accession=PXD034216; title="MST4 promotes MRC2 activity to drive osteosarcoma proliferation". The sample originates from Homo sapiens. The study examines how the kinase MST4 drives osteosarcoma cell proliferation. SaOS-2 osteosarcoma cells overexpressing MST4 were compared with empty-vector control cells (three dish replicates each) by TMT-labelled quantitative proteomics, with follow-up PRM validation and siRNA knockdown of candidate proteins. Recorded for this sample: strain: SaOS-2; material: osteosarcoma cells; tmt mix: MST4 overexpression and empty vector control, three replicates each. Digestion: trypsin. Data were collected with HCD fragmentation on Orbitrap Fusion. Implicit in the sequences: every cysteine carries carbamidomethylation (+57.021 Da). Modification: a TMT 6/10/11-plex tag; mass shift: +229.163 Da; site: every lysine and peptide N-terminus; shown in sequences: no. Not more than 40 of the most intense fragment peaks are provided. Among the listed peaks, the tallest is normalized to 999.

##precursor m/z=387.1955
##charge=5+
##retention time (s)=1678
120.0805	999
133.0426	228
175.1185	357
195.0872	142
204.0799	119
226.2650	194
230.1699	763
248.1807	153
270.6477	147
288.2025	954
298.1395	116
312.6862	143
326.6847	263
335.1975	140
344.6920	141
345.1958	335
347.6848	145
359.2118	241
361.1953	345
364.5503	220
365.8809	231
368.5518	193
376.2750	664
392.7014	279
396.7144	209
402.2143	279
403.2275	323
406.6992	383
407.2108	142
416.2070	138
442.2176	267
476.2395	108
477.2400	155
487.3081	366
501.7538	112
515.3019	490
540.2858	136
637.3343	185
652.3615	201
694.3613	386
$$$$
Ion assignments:
175.12  y1
288.20  y2
403.23  y3
540.29  y4
270.65  y4(2+)
637.33  y5
694.36  y6
347.68  y6(2+)
345.20  b1
402.21  b2
515.30  b3
652.36  b4
326.68  b4(2+)
406.70  b5(2+)
442.22  b6(2+)
407.21  y7-18(2+)
487.31  a3
195.09  internal HG
120.08  imm. F
133.04  imm. C(cam)
230.17  whole tag
Proposed sequence: N[Deamidated]GLHCAFAHGPHDLR (near certain)
Molecular formula: C81[13C]4H127N26[15N]O23S
Error: -0.6 ppm
Intensity explained: 66%
Bond coverage: 12 of 14
Protein match: RING finger protein unkempt homolog (UNK, Q9C0B0)
Protein's organism: Homo sapiens